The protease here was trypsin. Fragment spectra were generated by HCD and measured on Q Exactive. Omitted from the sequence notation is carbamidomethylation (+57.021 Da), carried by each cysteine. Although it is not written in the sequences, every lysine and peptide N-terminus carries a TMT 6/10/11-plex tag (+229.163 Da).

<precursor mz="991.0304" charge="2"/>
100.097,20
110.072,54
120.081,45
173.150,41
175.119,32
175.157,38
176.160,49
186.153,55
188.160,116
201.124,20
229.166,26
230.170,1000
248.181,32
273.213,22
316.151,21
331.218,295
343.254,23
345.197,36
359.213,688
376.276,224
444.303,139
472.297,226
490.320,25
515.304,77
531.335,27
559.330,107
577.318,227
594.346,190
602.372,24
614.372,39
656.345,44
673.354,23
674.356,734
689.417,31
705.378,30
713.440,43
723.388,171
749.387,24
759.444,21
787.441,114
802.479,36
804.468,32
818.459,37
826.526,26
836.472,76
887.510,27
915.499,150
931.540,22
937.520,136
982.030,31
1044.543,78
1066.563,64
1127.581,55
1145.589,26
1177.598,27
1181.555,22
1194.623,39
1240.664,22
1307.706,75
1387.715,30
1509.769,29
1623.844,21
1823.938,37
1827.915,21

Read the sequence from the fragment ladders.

Given a precursor m/z of 991.0304 and a charge of 2+, the neutral mass equals 1980.046 Da.

y series, C-terminal residue first, counted from water plus a proton (19.018):
y1 376.276: +357.258 = K(+229.16)
y? 594.346: +218.070 = tentatively A + M(+15.99), or M + S, order unknown
y? 723.388: +129.042 = E
y? 836.472: +113.084 = L/I
y? 937.520: +101.048 = T
y? 1066.563: +129.043 = E
y? 1194.623: +128.060 = Q
y? 1307.706: +113.083 = L/I
y? 1509.769: +202.063 = tentatively A + M, or D + S, order unknown
Difference between MH+ and the last y ion: 471.28 = tentatively E + L/I, after taking off the terminal +229.16, order unknown

Stepping through the b ions from the N-terminus, beginning from a proton (1.007):
b1 359.213: +358.206 = E with the terminal +229.16
b2 472.297: +113.084 = L/I
b3 559.330: +87.033 = S
b4 674.356: +115.026 = D
b5 787.441: +113.085 = L/I
b6 915.499: +128.058 = Q
b7 1044.543: +129.044 = E
b8 1145.589: +101.046 = T
b10 1387.715: +242.126 = tentatively E + L/I, order unknown
The gap from the last b ion to the whole peptide (MH+, less water) is 575.33, which corresponds to a gap that this step does not resolve

Sequence with mass gaps: ELSDLQETLE[gap 218.070]K. Mass does not tell L from I, so L stands for either.

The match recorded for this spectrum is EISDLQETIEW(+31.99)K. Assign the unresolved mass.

W(+31.99) accounts for the 218.070 gap (calc. 218.069).
Total: 1980.046 Da calculated, 1980.046 Da from the precursor.

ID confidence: high
Labelled peaks: 376.276 is y1+; 594.346 is y2+; 723.388 is y3+; 836.472 is y4+; 937.520 is y5+; 1066.563 is y6+; 1194.623 is y7+; 1307.706 is y8+; 1509.769 is y10+; 359.213 is b1+; 472.297 is b2+; 559.330 is b3+; 674.356 is b4+; 787.441 is b5+; 915.499 is b6+; 1044.543 is b7+; 1145.589 is b8+; 1387.715 is b10+; 577.318 is y2-NH3+; 705.378 is y3-H2O+; 818.459 is y4-H2O+; 1177.598 is y7-NH3+; 656.345 is b4-H2O+; 1127.581 is b8-H2O+; 1240.664 is b9-H2O+; 331.218 is a1+; 444.303 is a2+; 531.335 is a3+; 759.444 is a5+; 887.510 is a6+; 982.030 is precursor-H2O++; 201.124 is internal-IS; 316.151 is internal-ISD; 230.170 is cleaved tag